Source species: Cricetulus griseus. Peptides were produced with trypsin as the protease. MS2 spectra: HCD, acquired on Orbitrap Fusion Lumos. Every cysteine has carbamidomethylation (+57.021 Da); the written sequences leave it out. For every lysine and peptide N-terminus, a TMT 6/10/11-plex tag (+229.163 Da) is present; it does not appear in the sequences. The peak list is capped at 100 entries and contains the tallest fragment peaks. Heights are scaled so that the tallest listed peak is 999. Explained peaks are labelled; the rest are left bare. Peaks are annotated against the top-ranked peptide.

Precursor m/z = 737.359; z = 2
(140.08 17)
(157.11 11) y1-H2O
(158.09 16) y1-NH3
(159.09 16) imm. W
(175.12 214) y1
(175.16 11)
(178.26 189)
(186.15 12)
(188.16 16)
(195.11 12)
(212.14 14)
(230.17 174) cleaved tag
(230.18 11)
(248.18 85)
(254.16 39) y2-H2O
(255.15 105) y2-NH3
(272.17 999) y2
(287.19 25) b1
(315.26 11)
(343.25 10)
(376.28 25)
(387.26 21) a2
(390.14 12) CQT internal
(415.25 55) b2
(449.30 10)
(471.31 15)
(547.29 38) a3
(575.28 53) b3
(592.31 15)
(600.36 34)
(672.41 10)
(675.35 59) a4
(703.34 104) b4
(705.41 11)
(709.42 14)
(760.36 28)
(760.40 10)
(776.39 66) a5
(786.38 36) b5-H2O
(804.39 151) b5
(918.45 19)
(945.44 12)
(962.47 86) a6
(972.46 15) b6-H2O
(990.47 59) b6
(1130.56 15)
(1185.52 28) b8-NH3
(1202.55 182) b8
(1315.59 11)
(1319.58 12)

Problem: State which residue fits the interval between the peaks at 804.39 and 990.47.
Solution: Spacing 186.08 -> tryptophan (W), residue mass 186.08.

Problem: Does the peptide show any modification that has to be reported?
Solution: The answer is no.

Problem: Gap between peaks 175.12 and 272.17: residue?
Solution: Delta = 97.05; match: proline (P) (residue mass 97.05).

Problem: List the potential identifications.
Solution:
* GQCQTWPDPR (99%)